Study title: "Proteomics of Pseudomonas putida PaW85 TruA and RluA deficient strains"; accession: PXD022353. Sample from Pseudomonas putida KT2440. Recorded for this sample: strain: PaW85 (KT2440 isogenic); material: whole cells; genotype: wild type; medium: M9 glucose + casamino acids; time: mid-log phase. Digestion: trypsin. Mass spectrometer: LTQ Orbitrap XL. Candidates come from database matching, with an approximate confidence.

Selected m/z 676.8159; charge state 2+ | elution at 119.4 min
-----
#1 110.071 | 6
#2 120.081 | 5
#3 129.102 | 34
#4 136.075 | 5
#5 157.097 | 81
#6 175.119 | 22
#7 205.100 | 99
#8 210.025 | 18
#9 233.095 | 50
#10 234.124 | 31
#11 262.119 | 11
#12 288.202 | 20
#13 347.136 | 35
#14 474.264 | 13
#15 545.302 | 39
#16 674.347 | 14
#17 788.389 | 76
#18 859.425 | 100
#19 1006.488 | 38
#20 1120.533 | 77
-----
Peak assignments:
* 175.119 = y1
* 288.202 = y2
* 474.264 = y4
* 545.302 = y5
* 674.347 = y6
* 788.389 = y7
* 859.425 = y8
* 1006.488 = y9
* 1120.533 = y10
* 233.095 = b2
* 347.136 = b3
* 205.100 = a2
* 234.124 = internal NF-CO
* 262.119 = internal NF
* 120.081 = F immonium
ID: TMNFANEAGEIR
Estimated confidence: 99%
Chemical formula: C56H89N17O20S
Calculated monoisotopic mass: 1351.6190 Da
Matched intensity: 81%
Bond coverage: 9 of 11
Source protein: Isoleucine--tRNA ligase (ileS, Q88Q92)
Residues: 153-164
Observed mass: 1351.617 Da